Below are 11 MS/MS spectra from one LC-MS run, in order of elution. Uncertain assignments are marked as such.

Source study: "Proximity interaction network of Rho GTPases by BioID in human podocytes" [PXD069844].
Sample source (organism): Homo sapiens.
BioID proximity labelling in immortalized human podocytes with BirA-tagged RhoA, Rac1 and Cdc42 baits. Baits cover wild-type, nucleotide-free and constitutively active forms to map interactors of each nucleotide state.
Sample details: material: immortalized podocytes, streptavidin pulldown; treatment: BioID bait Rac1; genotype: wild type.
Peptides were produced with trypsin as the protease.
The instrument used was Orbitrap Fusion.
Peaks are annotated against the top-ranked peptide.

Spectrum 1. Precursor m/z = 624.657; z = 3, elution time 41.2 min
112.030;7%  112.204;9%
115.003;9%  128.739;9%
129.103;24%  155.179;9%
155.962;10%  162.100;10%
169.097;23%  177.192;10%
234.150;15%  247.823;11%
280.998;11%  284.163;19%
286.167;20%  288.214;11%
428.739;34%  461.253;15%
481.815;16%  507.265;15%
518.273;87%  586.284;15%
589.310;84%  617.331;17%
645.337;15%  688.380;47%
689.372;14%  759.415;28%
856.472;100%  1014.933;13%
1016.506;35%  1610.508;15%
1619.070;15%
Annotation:
169.097  int. PA
428.739  y9(2+)
461.253  y4
518.273  y5
589.310  y6
617.331  b7
688.380  y7
759.415  y8
856.472  y9
1016.506  b12
Top candidate: KAGTATSPAGSSPAVAGGTQR
Chance of being right: 0.90
Not ruled out: none in contention
Molecular formula: C76H130N26O29 | Explained intensity: 61%

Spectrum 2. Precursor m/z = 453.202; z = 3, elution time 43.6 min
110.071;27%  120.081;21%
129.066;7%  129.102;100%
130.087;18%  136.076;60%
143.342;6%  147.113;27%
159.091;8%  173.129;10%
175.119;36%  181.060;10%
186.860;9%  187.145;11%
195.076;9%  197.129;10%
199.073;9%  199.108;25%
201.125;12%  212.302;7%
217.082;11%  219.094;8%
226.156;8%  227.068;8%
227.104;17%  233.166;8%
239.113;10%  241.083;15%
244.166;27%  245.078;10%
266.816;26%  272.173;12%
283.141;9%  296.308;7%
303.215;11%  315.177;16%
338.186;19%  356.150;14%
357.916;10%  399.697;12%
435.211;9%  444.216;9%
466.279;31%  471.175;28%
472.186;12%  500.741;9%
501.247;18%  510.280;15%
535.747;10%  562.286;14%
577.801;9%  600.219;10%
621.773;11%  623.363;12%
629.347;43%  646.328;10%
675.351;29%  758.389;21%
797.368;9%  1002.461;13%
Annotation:
129.102  y1-18
130.087  y1-17
136.076  imm Y
147.113  y1
199.108  a2
227.104  b2
303.215  y2
315.177  y4(2+)
356.150  b3
435.211  y6-18(2+)
444.216  y6(2+)
466.279  y3
471.175  b4
600.219  b5
621.773  y9-18(2+)
629.347  y4
758.389  y5
1002.461  y7
Top candidate: PEEDEEYYRK
Chance of being right: 0.99
Not ruled out: none in contention
Molecular formula: C59H84N14O23 | Explained intensity: 46% | Peptide ends: one end was not made by the enzyme

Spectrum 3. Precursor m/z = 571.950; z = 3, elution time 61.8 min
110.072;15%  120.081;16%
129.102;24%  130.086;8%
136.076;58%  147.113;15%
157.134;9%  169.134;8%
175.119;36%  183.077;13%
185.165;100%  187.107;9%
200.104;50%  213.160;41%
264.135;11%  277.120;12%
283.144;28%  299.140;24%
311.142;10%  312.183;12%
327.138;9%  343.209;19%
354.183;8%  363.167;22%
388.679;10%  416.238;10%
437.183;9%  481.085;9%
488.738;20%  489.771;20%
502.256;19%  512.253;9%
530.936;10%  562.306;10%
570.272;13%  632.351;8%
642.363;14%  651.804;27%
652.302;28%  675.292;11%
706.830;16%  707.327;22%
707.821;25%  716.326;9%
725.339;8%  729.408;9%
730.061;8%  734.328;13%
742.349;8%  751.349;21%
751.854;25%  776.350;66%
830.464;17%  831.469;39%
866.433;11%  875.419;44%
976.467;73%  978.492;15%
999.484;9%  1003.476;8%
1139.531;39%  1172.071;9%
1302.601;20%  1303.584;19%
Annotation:
110.072  imm H
136.076  imm Y
175.119  y1
185.165  a2
200.104  int. AQ
213.160  b2
299.140  int. YY-28
312.183  y2
327.138  int. YY
363.167  int. AQY
388.679  y6(2+)
488.738  y8(2+)
570.272  y9(2+)
651.804  y10(2+)
652.302  y10(2+) 13C
675.292  y5
706.830  y11-18(2+)
707.327  y11-17(2+)
742.349  y12-18(2+)
751.349  y12(2+)
751.854  y12(2+) 13C
776.350  y6
875.419  y7
976.467  y8
1139.531  y9
1302.601  y10
Top candidate: VLAQYYTVTD(-h2o)EHHR
Chance of being right: 0.65
Not ruled out: VLAQYYTVTDE(-h2o)HHR, 0.15; VLAQYYTVT(-h2o)DEHHR, 0.10
The site of the modification is ambiguous.

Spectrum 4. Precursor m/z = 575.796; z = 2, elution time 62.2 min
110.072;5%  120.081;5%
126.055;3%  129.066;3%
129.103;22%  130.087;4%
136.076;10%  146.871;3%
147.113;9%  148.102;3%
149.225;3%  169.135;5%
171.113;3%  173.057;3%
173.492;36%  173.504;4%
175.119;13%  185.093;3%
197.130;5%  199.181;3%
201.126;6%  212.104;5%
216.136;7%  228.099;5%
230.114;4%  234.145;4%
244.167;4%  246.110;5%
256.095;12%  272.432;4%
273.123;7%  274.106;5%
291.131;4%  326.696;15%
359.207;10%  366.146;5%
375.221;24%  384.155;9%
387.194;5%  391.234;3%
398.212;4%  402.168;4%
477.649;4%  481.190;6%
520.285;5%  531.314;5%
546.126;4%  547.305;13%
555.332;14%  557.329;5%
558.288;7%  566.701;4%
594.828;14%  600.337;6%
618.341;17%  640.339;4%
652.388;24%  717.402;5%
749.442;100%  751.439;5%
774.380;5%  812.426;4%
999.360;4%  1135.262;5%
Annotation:
169.135  int. PV-28
173.057  b2
175.119  y1
185.093  int. PS
197.130  int. PV
212.104  int. TQ-18
230.114  int. TQ
246.110  a3
256.095  b3-18
274.106  b3
326.696  y6(2+)
359.207  y3
375.221  y7(2+)
384.155  b4-18
402.168  b4
555.332  y5
652.388  y6
749.442  y7
774.380  b8-18
Top candidate: N(deam)GTQPPPVPSR
Chance of being right: 0.99
Not ruled out: none in contention
Molecular formula: C49H79N15O17 | Explained intensity: 48%

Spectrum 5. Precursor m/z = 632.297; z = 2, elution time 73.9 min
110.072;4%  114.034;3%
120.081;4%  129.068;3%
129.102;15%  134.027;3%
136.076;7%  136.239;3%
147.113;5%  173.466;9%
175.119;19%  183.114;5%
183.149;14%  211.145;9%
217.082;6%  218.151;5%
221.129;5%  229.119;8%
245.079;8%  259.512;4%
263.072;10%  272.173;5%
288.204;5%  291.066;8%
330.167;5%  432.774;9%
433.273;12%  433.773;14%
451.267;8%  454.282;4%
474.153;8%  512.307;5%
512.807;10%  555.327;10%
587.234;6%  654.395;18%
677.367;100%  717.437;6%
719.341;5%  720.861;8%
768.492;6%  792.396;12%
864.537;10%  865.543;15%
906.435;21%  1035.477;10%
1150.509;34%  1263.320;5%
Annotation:
136.076  imm Y
175.119  y1
217.082  int. N(deam)E-28
229.119  b2
245.079  int. N(deam)E
288.204  y2
330.167  a3
451.267  y3
587.234  b5
677.367  y5
792.396  y6
906.435  y7
1035.477  y8
1150.509  y9
Top candidate: IN(deam)ENDPEYIR
Chance of being right: 0.99
Not ruled out: none in contention
Molecular formula: C54H82N14O21 | Explained intensity: 49%

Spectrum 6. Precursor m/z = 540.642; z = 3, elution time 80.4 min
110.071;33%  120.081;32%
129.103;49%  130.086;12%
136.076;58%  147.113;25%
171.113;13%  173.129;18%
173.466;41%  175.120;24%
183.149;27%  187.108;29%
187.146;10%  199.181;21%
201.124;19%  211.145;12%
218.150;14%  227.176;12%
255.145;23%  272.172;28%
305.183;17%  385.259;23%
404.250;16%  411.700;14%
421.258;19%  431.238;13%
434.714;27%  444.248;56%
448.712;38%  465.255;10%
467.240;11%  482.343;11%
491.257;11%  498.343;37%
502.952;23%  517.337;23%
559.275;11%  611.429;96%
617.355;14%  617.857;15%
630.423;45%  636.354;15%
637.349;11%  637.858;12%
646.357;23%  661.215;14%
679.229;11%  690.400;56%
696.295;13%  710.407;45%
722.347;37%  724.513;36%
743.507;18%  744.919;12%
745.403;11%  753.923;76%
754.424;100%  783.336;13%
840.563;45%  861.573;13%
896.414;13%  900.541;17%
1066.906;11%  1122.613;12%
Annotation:
110.071  imm H
173.129  a2
175.120  y1
201.124  b2
255.145  y2-17
272.172  y2
385.259  y3
448.712  b7(2+)
498.343  y4
502.952  y12(3+)
611.429  y5
617.355  y10(2+)
617.857  y10(2+) 13C
710.407  y11(2+)
724.513  y6
744.919  y12-18(2+)
745.403  y12-17(2+)
753.923  y12(2+)
754.424  y12(2+) 13C
861.573  y7
896.414  b7
Top candidate: ISK(cm)EQDHIIIIPR
Chance of being right: 0.70
Not ruled out: none in contention

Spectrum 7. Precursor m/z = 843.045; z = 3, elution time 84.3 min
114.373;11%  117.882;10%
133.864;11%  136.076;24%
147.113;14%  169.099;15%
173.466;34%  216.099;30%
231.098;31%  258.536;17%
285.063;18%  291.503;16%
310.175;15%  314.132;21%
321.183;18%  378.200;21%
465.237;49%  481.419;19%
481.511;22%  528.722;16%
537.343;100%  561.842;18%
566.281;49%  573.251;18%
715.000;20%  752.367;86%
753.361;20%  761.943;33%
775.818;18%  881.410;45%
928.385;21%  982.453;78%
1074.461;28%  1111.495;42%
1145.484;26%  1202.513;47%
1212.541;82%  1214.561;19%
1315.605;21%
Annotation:
136.076  imm Y
147.113  y1
216.099  int. QS
231.098  int. TE
321.183  y3
378.200  y4
465.237  y5
528.722  b9-18(2+)
566.281  y6
573.251  b10(2+)
752.367  y7
881.410  y8
928.385  b8-18
982.453  y9
1074.461  b9
1111.495  y10
1145.484  b10
1202.513  b11
1212.541  y11
1214.561  y22(2+)
1315.605  b12
Top candidate: VEHN(deam)QSYSQAGITETEWTSGSSK
Chance of being right: 0.75
Not ruled out: VEHNQ(deam)SYSQAGITETEWTSGSSK, 0.10
The site of the modification is ambiguous.

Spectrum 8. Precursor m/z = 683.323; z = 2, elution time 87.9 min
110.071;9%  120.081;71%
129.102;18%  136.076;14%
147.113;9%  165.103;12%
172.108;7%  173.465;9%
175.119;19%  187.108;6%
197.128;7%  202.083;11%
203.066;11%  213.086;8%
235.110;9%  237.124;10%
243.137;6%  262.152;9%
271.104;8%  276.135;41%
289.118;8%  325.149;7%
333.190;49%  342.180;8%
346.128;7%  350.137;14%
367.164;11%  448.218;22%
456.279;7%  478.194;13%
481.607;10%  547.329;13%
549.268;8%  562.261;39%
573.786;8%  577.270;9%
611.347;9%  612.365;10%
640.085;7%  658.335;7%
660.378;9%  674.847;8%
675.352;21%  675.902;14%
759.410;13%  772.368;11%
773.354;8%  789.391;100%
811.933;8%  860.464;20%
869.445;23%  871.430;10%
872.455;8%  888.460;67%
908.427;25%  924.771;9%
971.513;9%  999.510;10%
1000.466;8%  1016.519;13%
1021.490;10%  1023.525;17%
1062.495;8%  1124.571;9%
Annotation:
120.081  imm F
175.119  y1
203.066  b2
262.152  y2
276.135  int. FQ
333.190  y3
342.180  int. QVN
350.137  b3
448.218  y4
478.194  b4
549.268  a5
562.261  y5
573.786  y10-17(2+)
577.270  b5
675.352  y6
772.368  y7-17
789.391  y7
871.430  y8-17
888.460  y8
1016.519  y9
Top candidate: SDFQVNLNN(deam)ASR
Chance of being right: 0.99
Not ruled out: none in contention
Molecular formula: C56H88N18O22 | Explained intensity: 54%

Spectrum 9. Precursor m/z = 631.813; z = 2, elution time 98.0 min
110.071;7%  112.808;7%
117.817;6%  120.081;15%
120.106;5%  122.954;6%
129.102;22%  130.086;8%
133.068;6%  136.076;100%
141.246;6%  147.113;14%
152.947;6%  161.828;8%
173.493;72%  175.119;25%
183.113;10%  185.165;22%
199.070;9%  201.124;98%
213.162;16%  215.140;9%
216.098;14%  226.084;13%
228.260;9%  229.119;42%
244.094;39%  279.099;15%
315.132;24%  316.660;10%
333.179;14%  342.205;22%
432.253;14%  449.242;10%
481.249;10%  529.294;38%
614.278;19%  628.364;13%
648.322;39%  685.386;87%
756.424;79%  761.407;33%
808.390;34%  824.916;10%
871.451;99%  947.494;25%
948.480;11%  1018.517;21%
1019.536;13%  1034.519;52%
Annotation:
136.076  imm Y
175.119  y1
201.124  a2
229.119  b2
244.094  int. DAG
279.099  int. YD
529.294  y2
628.364  y3
685.386  y4
756.424  y5
871.451  y6
1034.519  y7
Top candidate: DLYDAGVK(bio)R
Chance of being right: 0.90
Not ruled out: none in contention
Molecular formula: C55H87N15O17S | Explained intensity: 53%

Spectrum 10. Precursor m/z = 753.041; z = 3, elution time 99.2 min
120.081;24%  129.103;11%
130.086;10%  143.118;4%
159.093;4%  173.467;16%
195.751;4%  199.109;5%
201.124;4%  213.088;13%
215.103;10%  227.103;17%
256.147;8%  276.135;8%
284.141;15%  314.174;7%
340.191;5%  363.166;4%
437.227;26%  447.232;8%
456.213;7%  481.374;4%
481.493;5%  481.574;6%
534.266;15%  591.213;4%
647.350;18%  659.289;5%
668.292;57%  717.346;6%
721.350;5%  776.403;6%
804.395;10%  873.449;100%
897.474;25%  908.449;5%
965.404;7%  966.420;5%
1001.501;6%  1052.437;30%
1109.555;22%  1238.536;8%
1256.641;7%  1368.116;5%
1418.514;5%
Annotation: none
Top candidate: no reliable match

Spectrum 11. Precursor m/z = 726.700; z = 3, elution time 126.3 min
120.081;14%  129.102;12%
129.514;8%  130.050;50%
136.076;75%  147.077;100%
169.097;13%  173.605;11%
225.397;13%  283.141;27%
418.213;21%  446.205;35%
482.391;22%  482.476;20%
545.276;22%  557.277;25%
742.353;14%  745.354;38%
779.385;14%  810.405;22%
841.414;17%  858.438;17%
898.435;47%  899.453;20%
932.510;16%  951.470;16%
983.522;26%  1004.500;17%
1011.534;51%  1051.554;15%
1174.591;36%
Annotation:
130.050  y1-17
136.076  imm Y
147.077  y1
169.097  int. PA
283.141  int. PAN
446.205  int. YPAN
545.276  int. PANYV
557.277  b5
742.353  b7
810.405  b15(2+)
841.414  b8
898.435  b9
951.470  b18-17(2+)
1004.500  y9
1011.534  b10
1174.591  b11
Top candidate: GRLDN(deam)GQVGLYPANYVEAIQ
Chance of being right: 0.85
Not ruled out: none in contention
Molecular formula: C96H148N26O32 | Explained intensity: 68%